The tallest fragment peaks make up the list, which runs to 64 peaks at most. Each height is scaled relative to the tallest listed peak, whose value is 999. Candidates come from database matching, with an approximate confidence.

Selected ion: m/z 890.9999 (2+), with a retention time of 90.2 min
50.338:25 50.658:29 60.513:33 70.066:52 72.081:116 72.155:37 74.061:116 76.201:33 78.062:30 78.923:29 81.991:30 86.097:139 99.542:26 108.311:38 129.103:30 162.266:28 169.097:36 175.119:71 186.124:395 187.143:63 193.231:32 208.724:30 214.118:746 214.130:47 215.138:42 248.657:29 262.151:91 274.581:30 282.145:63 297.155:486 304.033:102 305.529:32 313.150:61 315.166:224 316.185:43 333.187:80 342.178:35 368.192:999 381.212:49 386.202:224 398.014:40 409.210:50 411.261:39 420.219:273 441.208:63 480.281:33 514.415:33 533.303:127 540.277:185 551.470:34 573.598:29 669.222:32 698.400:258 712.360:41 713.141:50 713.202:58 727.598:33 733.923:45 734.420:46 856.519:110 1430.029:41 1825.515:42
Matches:
- NVTAPSQQVPLLLSASR (confident)
Mods: none | Formula: C77H133N23O25 | Calculated mass: 1779.9843 Da | Precursor error: +0.5 ppm | Share of listed intensity explained: 76% | Bond coverage: 9 of 16 | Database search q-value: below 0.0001 | From protein: Phospholipase A-2-activating protein (CNAG_05084, J9VP10) | Taxon: Cryptococcus neoformans | Measured neutral mass: 1779.985 Da | Residues the ladder does not order: N1-V2, P5-V9, P10-L12
Identified fragments:
70.066 Imm-P
72.081 Imm-V
74.061 Imm-T
86.097 Imm-L/I
169.097 int AP
175.119 y(1)
186.124 a(2)
214.118 b(2)
262.151 y(2)
297.155 b(3)-H2O
313.150 int PSQ
315.166 b(3)
333.187 y(3)
368.192 b(4)-H2O
386.202 b(4)
420.219 y(4)
441.208 int PSQQ
533.303 y(5)
540.277 int PSQQV
698.400 y(13)++
733.923 y(14)++
734.420 y(14)++ M+1
856.519 y(8)

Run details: Taxonomy: Cryptococcus neoformans VNI. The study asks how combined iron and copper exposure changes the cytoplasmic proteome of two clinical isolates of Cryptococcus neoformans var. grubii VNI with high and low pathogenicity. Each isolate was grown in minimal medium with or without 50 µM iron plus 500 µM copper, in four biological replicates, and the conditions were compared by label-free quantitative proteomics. Cells were broken by bead beating in lysis buffer and the cytoplasmic extract was cleaned on a concentrator gel. Proteins were reduced, alkylated and digested in-gel with trypsin. Label-free nanoLC-MS/MS was run on an EASY-nLC1000 with a Q Exactive HF. Sample details: strain: clinical isolate 2807 (VNI); material: cytoplasmic protein extract of yeast cells; medium: minimal medium. The protease here was trypsin. The instrument in this experiment was Q Exactive HF.